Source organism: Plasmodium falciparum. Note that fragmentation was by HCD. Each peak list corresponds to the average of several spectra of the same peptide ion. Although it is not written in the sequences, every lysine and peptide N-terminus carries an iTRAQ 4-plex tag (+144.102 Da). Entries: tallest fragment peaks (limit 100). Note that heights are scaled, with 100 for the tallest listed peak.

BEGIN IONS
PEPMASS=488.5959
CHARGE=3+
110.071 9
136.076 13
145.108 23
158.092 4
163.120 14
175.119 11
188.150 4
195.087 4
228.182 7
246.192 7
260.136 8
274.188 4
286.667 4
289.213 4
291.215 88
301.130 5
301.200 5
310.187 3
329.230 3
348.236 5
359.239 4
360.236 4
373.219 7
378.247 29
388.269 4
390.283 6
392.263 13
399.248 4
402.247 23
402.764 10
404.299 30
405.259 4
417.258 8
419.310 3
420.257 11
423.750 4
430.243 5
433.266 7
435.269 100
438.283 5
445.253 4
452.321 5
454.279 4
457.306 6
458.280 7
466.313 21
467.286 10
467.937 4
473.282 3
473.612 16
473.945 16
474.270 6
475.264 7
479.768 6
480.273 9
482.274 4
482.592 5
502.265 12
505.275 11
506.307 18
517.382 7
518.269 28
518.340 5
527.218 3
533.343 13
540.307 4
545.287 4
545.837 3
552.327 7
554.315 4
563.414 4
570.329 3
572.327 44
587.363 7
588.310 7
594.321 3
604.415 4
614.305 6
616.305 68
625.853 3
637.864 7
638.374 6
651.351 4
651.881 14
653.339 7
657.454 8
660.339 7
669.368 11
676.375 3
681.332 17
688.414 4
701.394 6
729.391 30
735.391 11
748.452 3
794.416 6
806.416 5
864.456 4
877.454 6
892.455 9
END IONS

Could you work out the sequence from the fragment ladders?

From precursor m/z 488.5959 and charge 3+, the neutral mass comes to 1462.766 Da.

We read the y series from the C-terminus, starting from water plus a proton (19.018):
y1 291.215: +272.197 = K(+144.10)
y2 378.247: +87.032 = S
y3 435.269: +57.022 = G
y4 572.327: +137.058 = H
y5 735.391: +163.064 = Y
From: last y ion; to: whole peptide (MH+); difference: 728.38 = residues not identified by this step

Here is the b series, read from the N-terminus and starting from a proton (1.007):
b1 260.136: +259.129 = D with the terminal +144.10
b2 373.219: +113.083 = L/I
b4 616.305: +243.086 = possibly D + Q, or E + N, or G + W
b5 729.391: +113.086 = L/I
b6 892.455: +163.064 = Y

Putting the steps together: DL[gap 243.086]LYHGSK. This is not a full sequence. L is written for L/I.

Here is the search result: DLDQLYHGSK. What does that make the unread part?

DQ accounts for the 243.086 gap (calc. 243.086).
The whole peptide comes to 1462.766 Da, against 1462.766 measured.

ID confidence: 99%
Labelled peaks:
* 110.071 = imm H
* 136.076 = imm Y
* 145.108 = tag ion
* 195.087 = int HG
* 260.136 = b1
* 274.188 = y1-NH3
* 286.667 = y4++
* 291.215 = y1
* 301.130 = int YH
* 360.236 = y2-H2O
* 373.219 = b2
* 378.247 = y2
* 417.258 = y3-H2O
* 435.269 = y3
* 479.768 = y7-H2O++
* 482.592 = parent-H2O+++
* 554.315 = y4-H2O
* 572.327 = y4
* 588.310 = a4
* 616.305 = b4
* 701.394 = a5
* 729.391 = b5
* 735.391 = y5
* 864.456 = a6
* 892.455 = b6